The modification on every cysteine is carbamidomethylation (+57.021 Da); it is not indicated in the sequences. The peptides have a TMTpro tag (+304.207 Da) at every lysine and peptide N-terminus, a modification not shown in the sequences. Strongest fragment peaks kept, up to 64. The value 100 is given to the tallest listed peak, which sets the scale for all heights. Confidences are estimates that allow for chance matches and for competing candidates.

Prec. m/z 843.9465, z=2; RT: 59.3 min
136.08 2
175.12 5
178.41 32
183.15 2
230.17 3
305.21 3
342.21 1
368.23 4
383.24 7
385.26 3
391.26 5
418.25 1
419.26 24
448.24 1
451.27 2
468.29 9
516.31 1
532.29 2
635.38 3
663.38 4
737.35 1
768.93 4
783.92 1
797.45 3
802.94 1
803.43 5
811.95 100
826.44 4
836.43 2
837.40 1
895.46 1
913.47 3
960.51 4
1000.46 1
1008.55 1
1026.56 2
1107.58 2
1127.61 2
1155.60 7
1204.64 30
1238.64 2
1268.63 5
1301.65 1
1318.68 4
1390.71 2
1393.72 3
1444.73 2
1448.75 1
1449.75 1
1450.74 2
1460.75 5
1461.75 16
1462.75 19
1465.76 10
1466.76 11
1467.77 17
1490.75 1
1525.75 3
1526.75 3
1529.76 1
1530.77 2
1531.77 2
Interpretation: NPFYSLEM(ox)PIR
ID confidence: 0.99
Could also be: none
Mods: oxidation on M8; Theoretical neutral mass: 1685.8772 Da; Error: +0.8 ppm; Share of listed intensity explained: 57%; Cleavages seen: 9 of 10; Source protein: Trafficking protein particle complex subunit 4 (TRAPPC4, Q9Y296); Location: 184-194; Taxon: Homo sapiens; Stretches of unproven order: P9-I10
Ion assignments:
| m/z | ion |
|---|---|
| 175.12 | y1 |
| 385.26 | y3 |
| 532.29 | y4 |
| 1268.63 | y10 |
| 419.26 | b1 |
| 516.31 | b2 |
| 663.38 | b3 |
| 826.44 | b4 |
| 913.47 | b5 |
| 1026.56 | b6 |
| 1155.60 | b7 |
| 368.23 | y3-NH3 |
| 468.29 | y4-CH4SO |
| 797.45 | y7-CH4SO |
| 960.51 | y8-CH4SO |
| 1107.58 | y9-CH4SO |
| 1204.64 | y10-CH4SO |
| 895.46 | b5-H2O |
| 1008.55 | b6-H2O |
| 1238.64 | b8-CH4SO |
| 391.26 | a1 |
| 635.38 | a3 |
| 1127.61 | a7 |
| 811.95 | precursor-CH4SO++ |
| 136.08 | immonium Y |
| 305.21 | whole tag |

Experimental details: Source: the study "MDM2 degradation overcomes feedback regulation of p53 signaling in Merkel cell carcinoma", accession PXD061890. The sample under study is from Homo sapiens. Protease used: trypsin. Spectra were acquired by HCD fragmentation; the instrument was Orbitrap Fusion Lumos.